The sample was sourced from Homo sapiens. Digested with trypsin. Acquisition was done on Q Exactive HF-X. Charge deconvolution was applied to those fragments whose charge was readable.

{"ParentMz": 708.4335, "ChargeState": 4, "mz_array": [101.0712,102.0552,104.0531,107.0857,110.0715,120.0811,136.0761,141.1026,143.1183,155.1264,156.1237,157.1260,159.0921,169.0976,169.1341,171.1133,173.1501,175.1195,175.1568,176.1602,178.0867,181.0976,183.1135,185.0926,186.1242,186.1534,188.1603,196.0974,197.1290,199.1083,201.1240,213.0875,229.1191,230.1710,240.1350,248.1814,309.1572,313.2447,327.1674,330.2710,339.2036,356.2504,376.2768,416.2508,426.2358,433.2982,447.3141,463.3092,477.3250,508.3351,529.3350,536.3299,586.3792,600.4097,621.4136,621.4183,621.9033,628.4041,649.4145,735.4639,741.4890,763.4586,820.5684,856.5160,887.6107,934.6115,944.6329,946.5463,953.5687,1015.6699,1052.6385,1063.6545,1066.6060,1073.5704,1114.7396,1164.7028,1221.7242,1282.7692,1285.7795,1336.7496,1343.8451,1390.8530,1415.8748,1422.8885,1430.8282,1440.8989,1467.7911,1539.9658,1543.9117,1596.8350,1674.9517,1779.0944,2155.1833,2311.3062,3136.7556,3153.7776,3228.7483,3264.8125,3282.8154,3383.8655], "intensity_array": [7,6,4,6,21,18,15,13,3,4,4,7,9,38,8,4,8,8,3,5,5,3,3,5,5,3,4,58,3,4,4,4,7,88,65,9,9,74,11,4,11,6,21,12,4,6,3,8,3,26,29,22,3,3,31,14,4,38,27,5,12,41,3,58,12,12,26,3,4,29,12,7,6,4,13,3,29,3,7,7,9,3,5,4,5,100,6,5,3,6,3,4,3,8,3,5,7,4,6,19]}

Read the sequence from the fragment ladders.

At charge 4+, a precursor m/z of 708.4335 gives a neutral mass of 2829.705 Da.

y series, C-terminal end first, starting from the mass of water plus a proton (19.018):
y1 376.2768: +357.2590 = K(+229.16)
y2 433.2982: +57.0214 = G
y4 887.6107: +454.3125 = possibly K(+229.16) + P
y5 944.6329: +57.0222 = G
y6 1015.6699: +71.0370 = A
y7 1114.7396: +99.0697 = V
y9 1343.8451: +229.1055 = possibly Q + T
y10 1440.8989: +97.0538 = P
y11 1539.9658: +99.0669 = V
y? 1779.0944: +239.1286 = an unread stretch
Remainder from the last y ion to MH+: 1051.62 = an unread stretch

In the b series, reading runs from the N-terminus and begins at a proton (1.007):
b1 416.2508: +415.2435 = W with the terminal +229.16
b2 529.3350: +113.0842 = L/I
b3 628.4041: +99.0691 = V
b4 741.4890: +113.0849 = L/I
b5 856.5160: +115.0270 = D
b6 953.5687: +97.0527 = P
b7 1052.6385: +99.0698 = V

The steps fix (tmt)-WLVLDPV[gap 239.1286]VP[gap 229.1055]VAG[gap 454.3125]GK(tmt), where a mass stands for residues that they leave open. I and L are not distinguished.

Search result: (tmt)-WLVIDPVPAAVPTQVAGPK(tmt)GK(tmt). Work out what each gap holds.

239.1286 = PAA (calculated 239.127)
229.1055 = TQ (calculated 229.106)
454.3125 = PK(tmt) (calculated 454.311)
Its calculated mass is 2829.709 Da, and the precursor gives 2829.705.

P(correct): 99%
Assigned peaks: immonium Q = 101.07 | immonium W = 159.09 | whole tag = 230.17 | internal PAA = 240.14 | internal PTQ-18 = 309.16 | internal PTQ = 327.17 | internal VPAA = 339.20 | y1 = 376.28 | b1 = 416.25 | internal VPTQ = 426.24 | y2 = 433.30 | y6^2 = 508.34 | b2 = 529.34 | a3 = 600.41 | y8^2 = 621.90 | b3 = 628.40 | b4 = 741.49 | b5 = 856.52 | y4 = 887.61 | y5 = 944.63 | b6 = 953.57 | y6 = 1015.67 | b7 = 1052.64 | y7 = 1114.74 | y9 = 1343.85 | precursor^2 = 1415.87 | y10-18 = 1422.89 | y10 = 1440.90 | y11 = 1539.97 | y14 = 1779.09